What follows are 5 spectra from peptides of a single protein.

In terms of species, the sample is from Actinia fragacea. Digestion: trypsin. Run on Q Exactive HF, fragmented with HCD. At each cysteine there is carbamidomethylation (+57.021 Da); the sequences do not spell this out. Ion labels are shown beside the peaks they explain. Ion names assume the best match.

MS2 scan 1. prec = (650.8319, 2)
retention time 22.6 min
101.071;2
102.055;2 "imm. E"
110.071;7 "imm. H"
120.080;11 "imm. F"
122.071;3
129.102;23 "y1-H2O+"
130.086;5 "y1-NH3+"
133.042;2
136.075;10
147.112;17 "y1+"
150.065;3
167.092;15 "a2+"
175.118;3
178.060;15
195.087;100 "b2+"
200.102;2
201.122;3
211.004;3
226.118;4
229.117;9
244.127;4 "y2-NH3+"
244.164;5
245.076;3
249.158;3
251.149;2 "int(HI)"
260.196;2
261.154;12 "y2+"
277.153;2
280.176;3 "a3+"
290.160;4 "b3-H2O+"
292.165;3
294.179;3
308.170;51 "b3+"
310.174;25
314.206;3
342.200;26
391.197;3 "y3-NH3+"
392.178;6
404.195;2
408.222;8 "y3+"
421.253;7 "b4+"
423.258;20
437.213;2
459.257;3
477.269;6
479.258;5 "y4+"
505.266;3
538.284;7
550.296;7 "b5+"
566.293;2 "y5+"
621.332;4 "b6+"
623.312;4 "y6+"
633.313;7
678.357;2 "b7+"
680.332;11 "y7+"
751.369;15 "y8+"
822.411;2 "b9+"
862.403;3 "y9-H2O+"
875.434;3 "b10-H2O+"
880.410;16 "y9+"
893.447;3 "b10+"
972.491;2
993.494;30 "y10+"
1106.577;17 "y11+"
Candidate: GHILEAGGSAFNK (confidence 99%)

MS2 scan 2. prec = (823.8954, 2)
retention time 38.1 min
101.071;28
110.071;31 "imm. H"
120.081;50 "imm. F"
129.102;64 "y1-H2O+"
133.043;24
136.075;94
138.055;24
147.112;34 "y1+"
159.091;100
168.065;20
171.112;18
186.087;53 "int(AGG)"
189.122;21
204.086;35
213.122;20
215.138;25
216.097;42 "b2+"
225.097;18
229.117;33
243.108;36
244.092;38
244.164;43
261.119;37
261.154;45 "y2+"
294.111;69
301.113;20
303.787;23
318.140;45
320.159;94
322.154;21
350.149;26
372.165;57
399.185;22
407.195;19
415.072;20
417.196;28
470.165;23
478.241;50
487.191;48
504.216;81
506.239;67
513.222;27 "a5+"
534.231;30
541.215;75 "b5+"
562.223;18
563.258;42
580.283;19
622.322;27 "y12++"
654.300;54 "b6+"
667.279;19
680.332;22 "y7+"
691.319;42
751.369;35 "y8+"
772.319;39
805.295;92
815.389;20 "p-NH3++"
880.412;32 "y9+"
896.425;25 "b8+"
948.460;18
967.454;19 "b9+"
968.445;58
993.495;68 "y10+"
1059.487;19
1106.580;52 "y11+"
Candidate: TNMGHILEAGGSAFNK (confidence 99%)

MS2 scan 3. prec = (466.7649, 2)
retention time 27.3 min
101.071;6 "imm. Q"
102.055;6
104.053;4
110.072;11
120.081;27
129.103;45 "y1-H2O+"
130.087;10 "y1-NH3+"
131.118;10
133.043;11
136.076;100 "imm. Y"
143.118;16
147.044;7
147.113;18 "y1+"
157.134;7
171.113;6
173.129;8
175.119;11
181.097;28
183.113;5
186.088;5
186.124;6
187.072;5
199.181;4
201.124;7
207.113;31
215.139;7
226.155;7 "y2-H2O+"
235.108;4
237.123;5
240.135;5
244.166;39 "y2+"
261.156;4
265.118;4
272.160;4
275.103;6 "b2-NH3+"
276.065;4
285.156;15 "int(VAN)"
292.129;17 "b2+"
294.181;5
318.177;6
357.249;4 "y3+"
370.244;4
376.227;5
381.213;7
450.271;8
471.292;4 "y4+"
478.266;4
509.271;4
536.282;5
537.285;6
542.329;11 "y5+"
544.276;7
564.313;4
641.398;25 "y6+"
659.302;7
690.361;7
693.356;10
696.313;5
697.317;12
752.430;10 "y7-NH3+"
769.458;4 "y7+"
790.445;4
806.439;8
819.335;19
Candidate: YQVANLPK (confidence 99%)

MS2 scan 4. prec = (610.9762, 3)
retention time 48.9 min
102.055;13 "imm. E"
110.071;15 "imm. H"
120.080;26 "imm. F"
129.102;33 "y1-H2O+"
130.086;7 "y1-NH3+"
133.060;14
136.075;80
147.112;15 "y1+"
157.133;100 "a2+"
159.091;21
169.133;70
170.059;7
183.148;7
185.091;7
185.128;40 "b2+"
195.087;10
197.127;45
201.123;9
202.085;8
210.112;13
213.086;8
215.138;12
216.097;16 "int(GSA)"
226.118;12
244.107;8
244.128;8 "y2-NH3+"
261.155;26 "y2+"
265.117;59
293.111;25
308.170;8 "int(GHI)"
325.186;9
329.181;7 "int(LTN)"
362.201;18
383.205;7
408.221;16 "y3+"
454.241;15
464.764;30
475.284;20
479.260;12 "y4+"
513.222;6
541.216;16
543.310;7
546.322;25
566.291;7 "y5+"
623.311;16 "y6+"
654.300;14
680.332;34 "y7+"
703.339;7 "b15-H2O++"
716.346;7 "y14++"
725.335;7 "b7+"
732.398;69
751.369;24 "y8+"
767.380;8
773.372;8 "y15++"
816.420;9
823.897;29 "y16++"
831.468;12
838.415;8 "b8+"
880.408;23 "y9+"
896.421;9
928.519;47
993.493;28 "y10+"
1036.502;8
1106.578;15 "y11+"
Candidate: ALTNMGHILEAGGSAFNK (confidence 99%)

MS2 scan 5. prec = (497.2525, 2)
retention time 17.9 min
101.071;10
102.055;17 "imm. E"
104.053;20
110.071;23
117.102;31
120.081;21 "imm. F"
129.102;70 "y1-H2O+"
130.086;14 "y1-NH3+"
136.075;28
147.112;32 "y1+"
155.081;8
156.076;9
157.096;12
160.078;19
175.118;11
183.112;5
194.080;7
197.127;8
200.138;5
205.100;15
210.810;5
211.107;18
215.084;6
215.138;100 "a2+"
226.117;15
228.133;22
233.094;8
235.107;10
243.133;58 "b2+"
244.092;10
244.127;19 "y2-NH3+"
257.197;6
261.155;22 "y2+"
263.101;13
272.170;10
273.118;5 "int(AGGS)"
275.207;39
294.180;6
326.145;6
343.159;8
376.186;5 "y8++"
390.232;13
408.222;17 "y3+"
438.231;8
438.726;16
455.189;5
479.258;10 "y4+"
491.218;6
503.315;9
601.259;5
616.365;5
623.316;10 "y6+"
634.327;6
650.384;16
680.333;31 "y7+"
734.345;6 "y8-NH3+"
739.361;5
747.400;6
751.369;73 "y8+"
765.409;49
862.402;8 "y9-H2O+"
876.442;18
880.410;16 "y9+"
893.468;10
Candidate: LEAGGSAFNK (confidence 99%)

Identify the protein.
2-iminobutanoate/2-iminopropanoate deaminase-like isoform X2 (LOC116288938, A0A6P8HGF7, Actinia tenebrosa).

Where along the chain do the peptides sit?
ALTNMGHILEAGGSAFNK (66-83), TNMGHILEAGGSAFNK (68-83), GHILEAGGSAFNK (71-83), LEAGGSAFNK (74-83), YQVANLPK (118-125).

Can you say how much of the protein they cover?
26 of the 143 residues, or 18%.